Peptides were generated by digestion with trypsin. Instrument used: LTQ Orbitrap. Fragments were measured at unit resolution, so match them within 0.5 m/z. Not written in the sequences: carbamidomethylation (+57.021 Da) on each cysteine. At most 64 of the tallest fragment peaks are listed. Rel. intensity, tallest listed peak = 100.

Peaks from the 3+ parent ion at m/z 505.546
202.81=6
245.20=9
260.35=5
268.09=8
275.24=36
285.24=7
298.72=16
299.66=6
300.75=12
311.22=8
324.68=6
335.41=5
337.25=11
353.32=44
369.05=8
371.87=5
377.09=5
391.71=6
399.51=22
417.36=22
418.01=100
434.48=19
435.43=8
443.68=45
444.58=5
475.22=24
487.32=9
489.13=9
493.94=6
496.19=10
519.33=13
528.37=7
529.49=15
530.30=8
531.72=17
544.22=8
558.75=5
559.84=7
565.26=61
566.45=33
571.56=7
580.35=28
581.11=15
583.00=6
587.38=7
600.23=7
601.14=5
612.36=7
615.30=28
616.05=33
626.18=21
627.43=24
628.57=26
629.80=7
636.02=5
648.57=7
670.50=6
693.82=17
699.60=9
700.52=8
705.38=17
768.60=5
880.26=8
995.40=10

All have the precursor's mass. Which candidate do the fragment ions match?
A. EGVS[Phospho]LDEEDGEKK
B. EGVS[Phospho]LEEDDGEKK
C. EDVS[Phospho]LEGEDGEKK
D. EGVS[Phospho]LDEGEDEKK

D, which is EGVS[Phospho]LDEGEDEKK. b and y ions matched in the spectrum: 9 for A, 6 for B, 6 for C and 13 for D.

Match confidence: 0.99
Matched peaks: 275.24: y2 | 202.81: y3^2 | 519.33: y4 | 260.35: y4^2 | 324.68: y5^2 | 705.38: y6 | 353.32: y6^2 | 418.01: y7^2 | 475.22: y8^2 | 531.72: y9^2 | 615.30: y10^2 | 443.68: y11^3 | 434.48: b8^2 | 268.09: b3-18 | 636.02: b12-98^2